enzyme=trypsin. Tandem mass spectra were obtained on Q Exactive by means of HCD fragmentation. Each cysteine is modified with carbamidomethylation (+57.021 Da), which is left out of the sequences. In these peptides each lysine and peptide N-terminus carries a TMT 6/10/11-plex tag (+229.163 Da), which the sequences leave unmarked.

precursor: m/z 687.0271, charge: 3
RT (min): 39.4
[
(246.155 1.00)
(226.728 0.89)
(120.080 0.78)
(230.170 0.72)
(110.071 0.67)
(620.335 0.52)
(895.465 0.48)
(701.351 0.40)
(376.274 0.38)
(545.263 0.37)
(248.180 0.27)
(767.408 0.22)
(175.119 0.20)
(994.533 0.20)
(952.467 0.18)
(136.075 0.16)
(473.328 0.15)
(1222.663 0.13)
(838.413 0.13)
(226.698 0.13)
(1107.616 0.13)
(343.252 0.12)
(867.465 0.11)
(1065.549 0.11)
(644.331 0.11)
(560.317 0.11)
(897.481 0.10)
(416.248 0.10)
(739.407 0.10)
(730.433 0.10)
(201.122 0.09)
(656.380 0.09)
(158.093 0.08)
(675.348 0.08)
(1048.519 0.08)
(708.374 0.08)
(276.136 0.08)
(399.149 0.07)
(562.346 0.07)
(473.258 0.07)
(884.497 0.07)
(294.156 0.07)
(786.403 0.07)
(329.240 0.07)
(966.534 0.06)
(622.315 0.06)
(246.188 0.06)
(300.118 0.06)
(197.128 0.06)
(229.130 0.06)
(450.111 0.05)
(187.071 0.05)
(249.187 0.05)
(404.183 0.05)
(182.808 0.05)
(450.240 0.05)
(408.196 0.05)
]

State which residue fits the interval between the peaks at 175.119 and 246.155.
The gap comes to 71.036. The residue that fits is alanine (A), residue mass 71.037.

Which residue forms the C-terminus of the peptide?
It is arginine (R).

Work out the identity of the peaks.
110.071	Imm-H
120.080	Imm-F
158.093	y1-NH3
175.119	y1
187.071	int(DA)
197.128	int(VP)
229.130	y2-NH3
230.170	tag ion
246.155	y2
276.136	int(FQ)
294.156	int(HGV)
300.118	int(PSD)
408.196	int(NHGV)
416.248	b1
545.263	y5
620.335	b3
644.331	y6
701.351	y7
708.374	b10²⁺
739.407	a4
767.408	b4
838.413	y8
867.465	a5
895.465	b5
952.467	y9
966.534	a6
994.533	b6
1048.519	y10-NH3
1065.549	y10
1107.616	b7

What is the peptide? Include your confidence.
WGFFQVLNHGVPSDAR (near certain)